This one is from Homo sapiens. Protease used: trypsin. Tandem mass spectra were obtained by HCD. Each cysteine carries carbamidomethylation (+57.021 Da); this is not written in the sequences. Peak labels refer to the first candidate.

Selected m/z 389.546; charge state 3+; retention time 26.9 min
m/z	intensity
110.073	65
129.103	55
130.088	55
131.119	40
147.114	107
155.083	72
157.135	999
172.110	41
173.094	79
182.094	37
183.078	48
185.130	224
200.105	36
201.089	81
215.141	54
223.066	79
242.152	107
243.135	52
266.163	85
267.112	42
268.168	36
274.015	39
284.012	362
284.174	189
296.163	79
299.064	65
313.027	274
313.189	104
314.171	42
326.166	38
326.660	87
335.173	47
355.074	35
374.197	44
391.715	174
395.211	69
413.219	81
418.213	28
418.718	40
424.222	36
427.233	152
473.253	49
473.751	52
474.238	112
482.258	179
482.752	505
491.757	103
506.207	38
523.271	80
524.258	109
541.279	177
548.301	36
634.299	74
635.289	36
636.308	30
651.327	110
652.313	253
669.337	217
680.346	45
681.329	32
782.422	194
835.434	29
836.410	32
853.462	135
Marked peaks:
147.114 → y_1+
284.174 → y_2+
413.219 → y_3+
541.279 → y_4+
669.337 → y_5+
335.173 → y_5++
782.422 → y_6+
391.715 → y_6++
853.462 → y_7+
427.233 → y_7++
491.757 → y_8++
548.301 → y_9++
185.130 → b_2+
314.171 → b_3+
129.103 → y_1-H2O+
130.088 → y_1-NH3+
266.163 → y_2-H2O+
395.211 → y_3-H2O+
523.271 → y_4-H2O+
651.327 → y_5-H2O+
652.313 → y_5-NH3+
326.166 → y_5-H2O++
326.660 → y_5-NH3++
418.718 → y_7-NH3++
482.752 → y_8-H2O++
296.163 → b_3-H2O+
157.135 → a_2+
173.094 → int(Q(+0.98)A-CO)
201.089 → int(Q(+0.98)A)
215.141 → int(LQ(+0.98)-CO)
242.152 → int(LQ)
243.135 → int(LQ(+0.98))
267.112 → int(EH)
313.189 → int(ALQ)
110.073 → imm(H)
Peptide matches: {"ALQ(+0.98)ALQQEHK": 0.99}
PTMs: deamidation on Q3
Elemental formula: C50H83N15O17
Calculated mass: 1165.6091 Da
Bonds covered: 9 of 9
Protein: Vacuolar protein-sorting-associated protein 25 (VPS25, Q9BRG1)
Protein positions: 152-161
Precursor neutral mass: 1165.616 Da